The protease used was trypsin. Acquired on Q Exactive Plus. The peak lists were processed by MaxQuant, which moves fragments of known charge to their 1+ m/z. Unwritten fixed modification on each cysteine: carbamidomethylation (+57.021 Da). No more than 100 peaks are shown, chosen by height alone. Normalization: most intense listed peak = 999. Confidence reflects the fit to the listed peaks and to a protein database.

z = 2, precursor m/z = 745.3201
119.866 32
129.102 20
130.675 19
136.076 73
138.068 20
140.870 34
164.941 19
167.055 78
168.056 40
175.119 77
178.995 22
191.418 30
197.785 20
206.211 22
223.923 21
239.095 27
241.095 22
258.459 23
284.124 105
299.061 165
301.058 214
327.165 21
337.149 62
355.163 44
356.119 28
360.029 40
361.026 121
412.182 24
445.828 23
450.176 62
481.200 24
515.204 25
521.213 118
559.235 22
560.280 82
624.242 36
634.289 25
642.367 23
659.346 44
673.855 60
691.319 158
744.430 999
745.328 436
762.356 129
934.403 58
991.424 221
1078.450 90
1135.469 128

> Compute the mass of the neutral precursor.
1488.626 Da [(m/z − 1.00728) × 2].

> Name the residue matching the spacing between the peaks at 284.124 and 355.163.
Gap 71.039: alanine (A), residue mass 71.037.

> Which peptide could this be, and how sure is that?
1) [Gln->pyro-Glu]-QATAGSGGDAGLACDR, probability 0.99

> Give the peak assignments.
175.119 y1 | 450.176 y3 | 521.213 y4 | 691.319 y6 | 762.356 y7 | 934.403 y9 | 991.424 y10 | 1078.450 y11 | 1135.469 y12 | 284.124 b3 | 355.163 b4 | 412.182 b5 | 559.235 y12-H2O 2+ | 337.149 b4-H2O | 481.200 b6-H2O | 327.165 a4

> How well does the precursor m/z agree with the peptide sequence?
That is an error of -0.5 ppm, since the calculated m/z is 745.3204.